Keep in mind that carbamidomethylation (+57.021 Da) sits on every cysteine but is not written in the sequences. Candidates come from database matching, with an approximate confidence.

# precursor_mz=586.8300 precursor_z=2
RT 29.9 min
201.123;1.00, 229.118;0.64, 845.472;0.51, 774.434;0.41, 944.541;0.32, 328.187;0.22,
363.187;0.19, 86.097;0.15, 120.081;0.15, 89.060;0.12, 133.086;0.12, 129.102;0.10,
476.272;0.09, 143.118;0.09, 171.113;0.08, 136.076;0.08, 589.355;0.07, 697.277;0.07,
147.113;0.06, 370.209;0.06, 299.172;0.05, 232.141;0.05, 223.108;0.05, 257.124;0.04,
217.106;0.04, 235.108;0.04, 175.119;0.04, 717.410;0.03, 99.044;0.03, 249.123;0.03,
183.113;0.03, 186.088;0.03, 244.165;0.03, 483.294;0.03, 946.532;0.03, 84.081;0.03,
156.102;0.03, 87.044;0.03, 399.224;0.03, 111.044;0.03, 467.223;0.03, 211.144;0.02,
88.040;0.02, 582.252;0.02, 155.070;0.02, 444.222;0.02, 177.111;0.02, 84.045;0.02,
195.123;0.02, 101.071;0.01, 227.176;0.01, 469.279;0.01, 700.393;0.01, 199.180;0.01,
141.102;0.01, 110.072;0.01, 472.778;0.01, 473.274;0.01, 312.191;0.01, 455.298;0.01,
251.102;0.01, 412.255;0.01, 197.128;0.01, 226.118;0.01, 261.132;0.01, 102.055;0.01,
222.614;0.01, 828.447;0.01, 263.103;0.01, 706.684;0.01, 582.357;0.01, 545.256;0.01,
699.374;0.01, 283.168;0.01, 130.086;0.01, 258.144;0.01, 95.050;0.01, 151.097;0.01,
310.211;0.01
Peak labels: imm(E-18) = 84.045 | imm(K-17) = 84.081 | imm(L/I) = 86.097 | a1 = 88.040 | imm(Q) = 101.071 | imm(E) = 102.055 | y1-18 = 129.102 | y1-17 = 130.086 | internal VA-28 = 143.118 | y1 = 147.113 | internal VA = 171.113 | internal GQ = 186.088 | internal LI-28 = 199.180 | a2 = 201.123 | internal LI = 227.176 | b2 = 229.118 | internal AGQ = 257.124 | y2-18 = 258.144 | internal GQL = 299.172 | b3 = 328.187 | y3 = 363.187 | internal AGQL = 370.209 | b4 = 399.224 | internal GQLI = 412.255 | y9^2 = 472.778 | y4 = 476.272 | y5 = 589.355 | y6-17 = 700.393 | y6 = 717.410 | y7 = 774.434 | y8-17 = 828.447 | y8 = 845.472 | y9 = 944.541
Interpretation: DIVAGQLISEK
Chance of being right: 99%
Modifications: none | Error: +0.5 ppm | Intensity explained: 76% | Bond coverage: 8 of 10 | Neutral mass: 1171.645 Da

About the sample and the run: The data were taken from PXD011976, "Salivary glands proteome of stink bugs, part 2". Source species: Nezara viridula. The sample: material: salivary glands; sex and stage: mature female; extract: soluble protein extract, trypsin digest. Cleavage enzyme: trypsin. Spectra were acquired on Q Exactive Plus.